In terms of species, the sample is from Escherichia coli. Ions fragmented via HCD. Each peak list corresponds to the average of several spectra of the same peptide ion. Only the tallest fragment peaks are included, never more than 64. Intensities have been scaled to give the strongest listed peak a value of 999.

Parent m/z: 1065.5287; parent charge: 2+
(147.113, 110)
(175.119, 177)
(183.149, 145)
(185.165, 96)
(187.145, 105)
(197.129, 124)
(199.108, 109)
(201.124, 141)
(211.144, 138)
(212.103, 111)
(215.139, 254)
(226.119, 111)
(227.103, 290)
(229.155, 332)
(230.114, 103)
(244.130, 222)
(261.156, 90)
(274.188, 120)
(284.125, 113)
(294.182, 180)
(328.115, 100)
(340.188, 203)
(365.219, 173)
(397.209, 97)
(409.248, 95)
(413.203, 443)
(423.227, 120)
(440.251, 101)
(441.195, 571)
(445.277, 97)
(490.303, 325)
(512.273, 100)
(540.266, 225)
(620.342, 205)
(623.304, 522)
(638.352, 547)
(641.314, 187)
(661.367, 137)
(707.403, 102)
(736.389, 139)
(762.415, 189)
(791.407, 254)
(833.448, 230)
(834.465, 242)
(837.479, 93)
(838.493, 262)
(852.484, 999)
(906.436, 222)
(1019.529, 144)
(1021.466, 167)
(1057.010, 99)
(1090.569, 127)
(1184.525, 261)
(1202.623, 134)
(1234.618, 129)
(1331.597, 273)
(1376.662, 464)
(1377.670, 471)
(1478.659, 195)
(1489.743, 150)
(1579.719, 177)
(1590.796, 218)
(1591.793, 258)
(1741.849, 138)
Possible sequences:
  E[-18.0106]TDLVTIGNDAWATGNPVFK | 99%
Mods: cyclisation to pyroglutamate on E1; Calculated mass: 2129.0429 Da; Matched intensity: 43%; Bond coverage: 13 of 19; From protein: D-alanyl-D-alanine carboxypeptidase DacA (dacA, P0AEB2); Location: 94-113; Protein's organism: Escherichia coli; Residues the ladder does not order: E1-D3, G8-D10, G15-N16, P17-V18
Annotated peaks:
b4 441.20
b6-18 623.30
y13 iso1 1377.67
y13 1376.66
a4 413.20
y4 490.30
y15 iso1 1591.79
y8 iso1 834.47
y8 833.45
b5 540.27
y15 1590.80
y7 762.42
b6 641.31
y2 294.18
y14 1489.74
y9 1019.53
b7-18 736.39
y6 661.37
y10 1090.57
internal-ATG-18 212.10
y1 147.11
internal-ATG 230.11
a5 512.27
b3 328.12
parent-17(2+) 1057.01